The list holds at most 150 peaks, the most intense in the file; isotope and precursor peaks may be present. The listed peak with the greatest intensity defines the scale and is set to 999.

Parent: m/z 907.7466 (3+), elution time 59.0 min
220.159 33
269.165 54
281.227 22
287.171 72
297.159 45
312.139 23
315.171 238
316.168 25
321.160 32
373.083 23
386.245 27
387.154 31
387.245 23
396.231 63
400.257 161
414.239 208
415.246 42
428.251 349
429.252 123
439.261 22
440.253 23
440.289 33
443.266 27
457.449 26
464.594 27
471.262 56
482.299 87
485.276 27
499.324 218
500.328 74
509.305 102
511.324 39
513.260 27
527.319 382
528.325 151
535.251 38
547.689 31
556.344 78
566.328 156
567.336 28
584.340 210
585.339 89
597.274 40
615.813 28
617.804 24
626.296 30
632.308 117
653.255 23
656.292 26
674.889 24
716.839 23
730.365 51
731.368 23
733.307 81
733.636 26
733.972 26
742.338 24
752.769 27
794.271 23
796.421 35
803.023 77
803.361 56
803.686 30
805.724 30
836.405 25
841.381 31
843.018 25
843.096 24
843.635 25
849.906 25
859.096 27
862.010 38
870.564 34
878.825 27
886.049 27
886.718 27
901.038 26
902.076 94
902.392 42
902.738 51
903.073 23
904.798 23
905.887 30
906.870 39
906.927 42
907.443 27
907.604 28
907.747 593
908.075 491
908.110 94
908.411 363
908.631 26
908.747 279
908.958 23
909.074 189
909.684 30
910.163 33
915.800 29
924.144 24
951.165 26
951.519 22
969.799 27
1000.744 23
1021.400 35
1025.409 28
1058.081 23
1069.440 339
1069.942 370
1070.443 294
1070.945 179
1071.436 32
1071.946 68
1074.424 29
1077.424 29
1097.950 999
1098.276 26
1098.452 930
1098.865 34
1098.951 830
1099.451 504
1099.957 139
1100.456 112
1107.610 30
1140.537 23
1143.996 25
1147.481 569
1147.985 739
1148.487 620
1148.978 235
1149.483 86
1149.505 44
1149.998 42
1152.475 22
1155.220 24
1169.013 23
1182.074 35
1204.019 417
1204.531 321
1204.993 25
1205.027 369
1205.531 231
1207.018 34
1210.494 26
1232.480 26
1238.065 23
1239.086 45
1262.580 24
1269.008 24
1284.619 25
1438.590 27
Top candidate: GSGIIVGPDDSAVDMDEC[+71.0371]KEPDVC[+71.0371]K (0.90)
PTMs: propionamide on C18 and propionamide on C24; Elemental formula: C111H181N29O44S3; Calculated monoisotopic mass: 2720.1979 Da; Intensity explained: 72%; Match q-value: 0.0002; Organism: Homo sapiens; Specificity: one end was not made by the enzyme; Order taken from the database: G1-I4, P8-D9, S11-D14, M15-E20, D22-V23, C24-K25
Fragment ions: 297.159 b4-H2O; 321.160 y2; 400.257 a5; 428.251 b5; 429.252 b5 M+1; 499.324 a6; 500.328 a6 M+1; 509.305 b6-H2O; 527.319 b6; 528.325 b6 M+1; 535.251 y4; 556.344 a7; 566.328 b7-H2O; 567.336 b7-H2O M+1; 584.340 b7; 585.339 b7 M+1; 632.308 y5; 796.421 b9; 905.887 y15++; 907.747 prec+++; 908.075 prec+++ M+1; 908.411 prec+++ M+2; 908.747 prec+++ M+3; 1069.440 y18++; 1069.942 y18++ M+1; 1070.443 y18++ M+2; 1070.945 y18++ M+3; 1097.950 y19++; 1098.452 y19++ M+1; 1098.951 y19++ M+2; 1099.451 y19++ M+3; 1147.481 y20++; 1147.985 y20++ M+1; 1148.487 y20++ M+2; 1204.019 y21++; 1204.531 y21++ M+1; 1205.027 y21++ M+2; 1205.531 y21++ M+3; 1438.590 y11

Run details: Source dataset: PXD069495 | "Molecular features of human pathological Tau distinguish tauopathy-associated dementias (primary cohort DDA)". Sample from Homo sapiens. Conditions of this sample: material: cerebral cortex; clinical group: Alzheimer disease; extract: sarkosyl-insoluble fraction. Proteins were proteolysed with trypsin. Which instrument? timsTOF Pro.